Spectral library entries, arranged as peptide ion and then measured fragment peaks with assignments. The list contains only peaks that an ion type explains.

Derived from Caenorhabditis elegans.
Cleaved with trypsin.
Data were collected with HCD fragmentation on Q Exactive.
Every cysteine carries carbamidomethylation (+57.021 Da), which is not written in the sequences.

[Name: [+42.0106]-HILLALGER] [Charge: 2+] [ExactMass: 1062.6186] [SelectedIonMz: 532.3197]
│ MZ │ I(rel) % │ assignment │
│ 84.045 │ 1 │ imm(E-H2O) │
│ 86.097 │ 13 │ imm(L/I) │
│ 102.056 │ 2 │ imm(E) │
│ 110.072 │ 3 │ imm(H) │
│ 152.082 │ 53 │ a1 │
│ 158.093 │ 2 │ y1-NH3 │
│ 175.120 │ 8 │ y1 │
│ 180.077 │ 19 │ b1 │
│ 185.130 │ 1 │ int LA │
│ 265.166 │ 35 │ a2 │
│ 275.151 │ 38 │ b2-H2O │
│ 293.161 │ 39 │ b2 │
│ 344.157 │ 2 │ y3-NH3 │
│ 361.185 │ 3 │ y3 │
│ 388.234 │ 7 │ b3-H2O │
│ 406.246 │ 8 │ b3 │
│ 457.243 │ 1 │ y4-NH3 │
│ 474.269 │ 5 │ y4 │
│ 519.331 │ 3 │ b4 │
│ 523.313 │ 37 │ p-H2O²⁺ │
│ 545.305 │ 11 │ y5 │
│ 590.368 │ 2 │ b5 │
│ 658.391 │ 21 │ y6 │
│ 771.473 │ 100 │ y7 │
│ 884.560 │ 23 │ y8 │
Confidence: 85%